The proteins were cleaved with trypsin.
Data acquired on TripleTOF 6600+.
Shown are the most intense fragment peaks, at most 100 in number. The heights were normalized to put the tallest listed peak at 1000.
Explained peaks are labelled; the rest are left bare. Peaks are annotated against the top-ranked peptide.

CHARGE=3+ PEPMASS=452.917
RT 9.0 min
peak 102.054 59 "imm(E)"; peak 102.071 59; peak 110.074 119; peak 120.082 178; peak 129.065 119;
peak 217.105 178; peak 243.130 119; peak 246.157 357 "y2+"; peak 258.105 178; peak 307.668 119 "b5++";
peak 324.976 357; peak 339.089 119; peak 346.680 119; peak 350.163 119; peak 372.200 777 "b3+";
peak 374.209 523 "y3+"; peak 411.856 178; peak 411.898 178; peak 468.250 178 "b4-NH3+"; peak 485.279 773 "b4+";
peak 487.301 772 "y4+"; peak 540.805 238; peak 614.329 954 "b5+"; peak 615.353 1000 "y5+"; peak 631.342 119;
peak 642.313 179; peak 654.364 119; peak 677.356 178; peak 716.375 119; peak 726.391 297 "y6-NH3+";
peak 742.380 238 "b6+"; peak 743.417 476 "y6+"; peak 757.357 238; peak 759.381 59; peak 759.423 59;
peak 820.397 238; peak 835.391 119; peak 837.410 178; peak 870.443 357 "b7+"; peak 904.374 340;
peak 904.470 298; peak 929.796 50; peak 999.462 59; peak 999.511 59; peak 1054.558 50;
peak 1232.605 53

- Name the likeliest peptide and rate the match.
  RSQLEQQIQAR
Reliability: confident
Not ruled out: none in contention

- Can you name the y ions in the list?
  y2, y3, y4, y5 and y6.

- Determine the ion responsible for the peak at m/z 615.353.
  Assignment for m/z 615.353: y5+, i.e. the last 5 residues (QIQAR), charge 1+.